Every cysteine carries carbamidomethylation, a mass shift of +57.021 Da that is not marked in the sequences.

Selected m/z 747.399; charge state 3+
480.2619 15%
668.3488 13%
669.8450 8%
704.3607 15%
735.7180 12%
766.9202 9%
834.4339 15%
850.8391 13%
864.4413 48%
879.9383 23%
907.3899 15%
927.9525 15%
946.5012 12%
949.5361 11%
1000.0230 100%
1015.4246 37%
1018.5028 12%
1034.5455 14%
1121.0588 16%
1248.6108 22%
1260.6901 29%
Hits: {"LQSAIKFNGGGHVNHSIFWK": "60%", "other": "40%"}
Assignments: 480.2619: y3 | 669.8450: y12^2+ | 864.4413: y15^2+ | 1000.0230: y18^2+

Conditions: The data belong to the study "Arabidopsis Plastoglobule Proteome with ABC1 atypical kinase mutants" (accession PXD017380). The sample was prepared from Arabidopsis thaliana. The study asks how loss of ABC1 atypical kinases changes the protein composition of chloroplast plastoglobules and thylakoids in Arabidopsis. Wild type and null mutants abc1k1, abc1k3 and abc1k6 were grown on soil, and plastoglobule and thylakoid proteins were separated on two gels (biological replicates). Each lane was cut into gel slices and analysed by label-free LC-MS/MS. Recorded for this sample: strain: Col-0; time: 2.5 weeks growth; medium: soil, 16 hour photoperiod. Digest: trypsin. Acquisition was done on Q Exactive.